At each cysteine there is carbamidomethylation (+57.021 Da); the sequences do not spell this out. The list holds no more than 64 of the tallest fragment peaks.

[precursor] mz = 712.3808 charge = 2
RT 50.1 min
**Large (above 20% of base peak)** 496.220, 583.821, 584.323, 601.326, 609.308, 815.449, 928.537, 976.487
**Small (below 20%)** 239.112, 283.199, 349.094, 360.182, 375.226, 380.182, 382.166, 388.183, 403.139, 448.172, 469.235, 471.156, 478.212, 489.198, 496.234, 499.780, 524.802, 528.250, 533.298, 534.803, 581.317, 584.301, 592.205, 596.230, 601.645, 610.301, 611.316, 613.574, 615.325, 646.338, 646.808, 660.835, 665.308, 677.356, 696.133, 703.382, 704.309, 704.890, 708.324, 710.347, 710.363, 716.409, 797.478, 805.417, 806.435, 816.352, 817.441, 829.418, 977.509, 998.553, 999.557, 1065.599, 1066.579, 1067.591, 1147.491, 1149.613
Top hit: AWTHITIPESLR
Est. probability: 99%
Could also be: -
Formula: C65H102N18O18; Calculated mass: 1422.7619 Da; Matched intensity: 54%; Bonds covered: 7 of 11; Neutral mass: 1422.747 Da; Specificity: one end was not made by the enzyme; Order not shown by the fragments: A1-W2, P8-E9, S10-R12
Assigned peaks:
375.226,y3
601.326,y5
815.449,y7
928.537,y8
1065.599,y9
533.298,y9++
583.821,y10++
496.234,b4
609.308,b5
710.363,b6
584.301,y5-NH3
524.802,y9-NH3++
1149.613,y10-NH3
478.212,b4-H2O
805.417,b7-H2O
581.317,a5
703.382,prec-H2O++
239.112,int. TH
584.323,y10++ 13C

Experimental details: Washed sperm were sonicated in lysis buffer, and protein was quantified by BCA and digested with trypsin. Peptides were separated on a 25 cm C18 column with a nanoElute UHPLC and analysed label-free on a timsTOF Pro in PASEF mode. Sample conditions: organism: Macaca fascicularis; material: sperm. Digestion enzyme: trypsin. The instrument in this experiment was timsTOF Pro.